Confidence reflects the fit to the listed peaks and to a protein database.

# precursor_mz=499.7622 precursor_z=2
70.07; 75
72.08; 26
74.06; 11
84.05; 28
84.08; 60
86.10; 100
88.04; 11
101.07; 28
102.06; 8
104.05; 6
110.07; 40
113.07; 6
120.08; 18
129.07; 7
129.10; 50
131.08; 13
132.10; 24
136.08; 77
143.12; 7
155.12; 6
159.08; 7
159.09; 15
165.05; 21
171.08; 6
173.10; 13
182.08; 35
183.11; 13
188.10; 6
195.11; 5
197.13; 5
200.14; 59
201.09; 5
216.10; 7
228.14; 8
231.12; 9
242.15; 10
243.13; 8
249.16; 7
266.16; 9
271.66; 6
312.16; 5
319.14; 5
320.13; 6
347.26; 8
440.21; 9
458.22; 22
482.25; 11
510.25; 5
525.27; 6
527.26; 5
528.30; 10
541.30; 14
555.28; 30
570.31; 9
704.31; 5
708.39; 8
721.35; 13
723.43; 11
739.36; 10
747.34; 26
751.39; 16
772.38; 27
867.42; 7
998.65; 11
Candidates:
#1 KAEEPPSQL (confidence 99%)
Mass error: +1.8 ppm
Share of listed intensity explained: 46%
Bonds covered: 5 of 8
Protein: Splicing factor 3A subunit 1 (SF3A1, Q15459)
Protein positions: 338-346
Residues whose order the peaks leave open: K1-A2, P6-S7
Fragment assignments: y1 = 132.10 | y5 = 541.30 | b2 = 200.14 | b4 = 458.22 | b5 = 555.28 | b7 = 739.36 | b8 = 867.42 | y2-H2O = 242.15 | y2-NH3 = 243.13 | b2-NH3 = 183.11 | b3-NH3 = 312.16 | b4-H2O = 440.21 | b7-H2O = 721.35 | P immonium = 70.07 | E-H2O immonium = 84.05 | K-NH3 immonium = 84.08 | L/I immonium = 86.10 | Q immonium = 101.07 | E immonium = 102.06

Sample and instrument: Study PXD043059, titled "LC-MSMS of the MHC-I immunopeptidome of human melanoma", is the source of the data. In terms of species, the sample is from Homo sapiens. Sample conditions: extract: MHC class I immunoprecipitated peptides. The peptides under study were measured in the absence of a protease digestion step. For these measurements the instrument was orbitrap.